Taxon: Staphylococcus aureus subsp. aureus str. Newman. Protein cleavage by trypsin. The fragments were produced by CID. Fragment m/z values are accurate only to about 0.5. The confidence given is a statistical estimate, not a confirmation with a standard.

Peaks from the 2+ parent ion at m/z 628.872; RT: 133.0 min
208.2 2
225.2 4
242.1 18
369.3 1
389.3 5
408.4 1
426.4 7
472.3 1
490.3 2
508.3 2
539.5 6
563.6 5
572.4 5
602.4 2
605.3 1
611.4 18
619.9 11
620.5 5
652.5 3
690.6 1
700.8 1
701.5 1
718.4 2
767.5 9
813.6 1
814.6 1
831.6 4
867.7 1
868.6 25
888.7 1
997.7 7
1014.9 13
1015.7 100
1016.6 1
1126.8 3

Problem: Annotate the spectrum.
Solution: y3 +TIK[Label:13C(6)15N(2)] 369.3, y4 +G 426.4, y5 +L 539.5, y6 +I 652.5, y7 +D 767.5, y8 +T 868.6, y9 +F 1015.7, y9(2+) 508.3, y10(2+) +Q 572.4, b2 +LQ 242.1, b3 +F 389.3, b4 +T 490.3, b5 +D 605.3, b6 +I 718.4, b7 +L 831.6, y9-18 997.7, y10-17 1126.8, y10-18(2+) 563.6, b2-17 225.2, b4-18 472.3, precursor-18(2+) 619.9, y9 M+1 1016.6

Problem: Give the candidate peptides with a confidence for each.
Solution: {"LQFTDILGTIK[Label:13C(6)15N(2)]": "firm"}

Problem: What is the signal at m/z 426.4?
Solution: m/z 426.4, ion y4, the last 4 residues (GTIK), charge 1+.

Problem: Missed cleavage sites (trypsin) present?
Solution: None were missed.

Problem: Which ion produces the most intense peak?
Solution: The ion y9 accounts for m/z 1015.7: the last 9 residues (FTDILGTIK), charge 1+.

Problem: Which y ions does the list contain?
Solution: y3, y4, y5, y6, y7, y8, y9 and y10.